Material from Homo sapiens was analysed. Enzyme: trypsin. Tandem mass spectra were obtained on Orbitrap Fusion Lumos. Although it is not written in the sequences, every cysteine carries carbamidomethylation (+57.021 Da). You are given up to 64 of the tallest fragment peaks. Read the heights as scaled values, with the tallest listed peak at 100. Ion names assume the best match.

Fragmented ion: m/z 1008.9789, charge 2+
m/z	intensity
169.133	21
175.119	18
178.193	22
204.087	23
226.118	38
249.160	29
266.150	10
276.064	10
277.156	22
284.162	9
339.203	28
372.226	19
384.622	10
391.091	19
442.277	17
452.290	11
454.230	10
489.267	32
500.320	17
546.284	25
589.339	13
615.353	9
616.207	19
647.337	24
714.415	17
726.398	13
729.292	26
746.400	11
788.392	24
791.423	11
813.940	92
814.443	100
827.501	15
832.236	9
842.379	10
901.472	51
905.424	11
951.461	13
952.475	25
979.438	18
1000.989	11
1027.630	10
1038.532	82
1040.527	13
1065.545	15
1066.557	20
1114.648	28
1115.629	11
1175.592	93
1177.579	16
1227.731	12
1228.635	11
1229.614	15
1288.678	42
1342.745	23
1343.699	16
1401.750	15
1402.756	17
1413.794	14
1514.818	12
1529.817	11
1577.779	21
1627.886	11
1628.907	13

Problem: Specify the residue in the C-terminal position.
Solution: It is arginine (R).

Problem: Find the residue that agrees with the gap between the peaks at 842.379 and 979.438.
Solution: A residue mass of 137.059, that of histidine (H), matches the observed gap of 137.059.

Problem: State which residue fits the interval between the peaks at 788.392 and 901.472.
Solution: Taking the difference yields 113.080, in agreement with leucine or isoleucine (L/I), residue mass 113.084.

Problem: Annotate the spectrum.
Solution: y1 = 175.119, y4 = 442.277, y6 = 788.392, y7 = 901.472, y8 = 1038.532, y9 = 1175.592, y10 = 1288.678, y11 = 1401.750, y12 = 1529.817, y13++ = 813.940, y15++ = 951.461, b2 = 276.064, b3 = 391.091, b5 = 616.207, b6 = 729.292, b7 = 842.379, b8 = 979.438, internal PQL = 339.203, internal PQLL = 452.290, internal DPQL = 454.230, y13++ iso1 = 814.443, y11 iso1 = 1402.756

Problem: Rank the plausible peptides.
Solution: DCDPQLLHHLCWGPLR [99%]
Likely also present: YIINTADISTVIVDKPQK, charge 2, m/z 1009.56; its peaks: b2 = 277.156, y3 = 372.226, y4 = 500.320, y6 = 714.415, y7 = 827.501, y10 = 1114.648, y11 = 1227.731, y13 = 1413.794